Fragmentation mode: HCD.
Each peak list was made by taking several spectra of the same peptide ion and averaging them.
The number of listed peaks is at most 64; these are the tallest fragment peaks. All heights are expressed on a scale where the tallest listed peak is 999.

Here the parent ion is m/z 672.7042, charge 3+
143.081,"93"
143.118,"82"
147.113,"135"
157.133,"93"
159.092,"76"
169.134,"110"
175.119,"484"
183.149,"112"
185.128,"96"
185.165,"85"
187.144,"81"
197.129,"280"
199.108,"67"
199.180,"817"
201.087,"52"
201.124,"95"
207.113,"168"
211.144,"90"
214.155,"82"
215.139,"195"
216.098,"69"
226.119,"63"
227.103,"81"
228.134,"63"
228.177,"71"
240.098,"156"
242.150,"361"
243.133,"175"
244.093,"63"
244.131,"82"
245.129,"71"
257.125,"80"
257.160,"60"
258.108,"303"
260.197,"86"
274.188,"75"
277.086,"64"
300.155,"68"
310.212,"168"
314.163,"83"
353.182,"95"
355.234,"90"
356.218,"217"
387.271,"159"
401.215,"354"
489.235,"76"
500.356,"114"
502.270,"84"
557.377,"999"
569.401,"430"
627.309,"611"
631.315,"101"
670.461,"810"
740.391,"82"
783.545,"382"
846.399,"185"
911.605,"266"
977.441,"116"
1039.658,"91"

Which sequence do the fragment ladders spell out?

At charge 3+, a precursor m/z of 672.7042 gives a neutral mass of 2015.091 Da.

Take water plus a proton (19.018) as the start and read the y series from the C-terminus:
y1 175.119: +156.101 = R
y2 274.188: +99.069 = V
y3 387.271: +113.083 = L/I
y4 500.356: +113.085 = L/I
y5 557.377: +57.021 = G
y6 670.461: +113.084 = L/I
y7 783.545: +113.084 = L/I
y8 911.605: +128.060 = Q
y9 1039.658: +128.053 = Q
Remainder from the last y ion to MH+: 976.44 = an unread stretch

b ladder as read from the N-terminus, with a proton (1.007) as the base:
b2 143.081: +142.074 = perhaps A + A
b3 242.150: +99.069 = V
b4 355.234: +113.084 = L/I
b5 502.270: +147.036 = M(+15.99)
b6 631.315: +129.045 = E
b8 846.399: +215.084 = a gap that could be N + T, or Q + S
b9 977.441: +131.042 = M

Putting the steps together: [gap 142.074]VLM(ox)E[gap 215.084]MQQLLGLLVR. This is not a full sequence. Read L as L or I.

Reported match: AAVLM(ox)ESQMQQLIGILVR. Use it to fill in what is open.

- AA: calculated 142.074, observed 142.074
- SQ: calculated 215.091, observed 215.084
Whole peptide: calculated 2015.091 Da, measured 2015.091.

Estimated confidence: 0.98
Annotated peaks: b2 = 143.08, y1 = 175.12, a3 = 214.16, int. SQ = 216.10, b3 = 242.15, int. QQ = 257.13, y2-NH3 = 257.16, y2 = 274.19, int. M(ox)E = 277.09, b4 = 355.23, y3 = 387.27, int. VLM(ox)E = 489.24, y4 = 500.36, b5 = 502.27, y5 = 557.38, b6 = 631.32, y6 = 670.46, y7 = 783.55, b8 = 846.40, y8 = 911.61, b9 = 977.44, y9 = 1039.66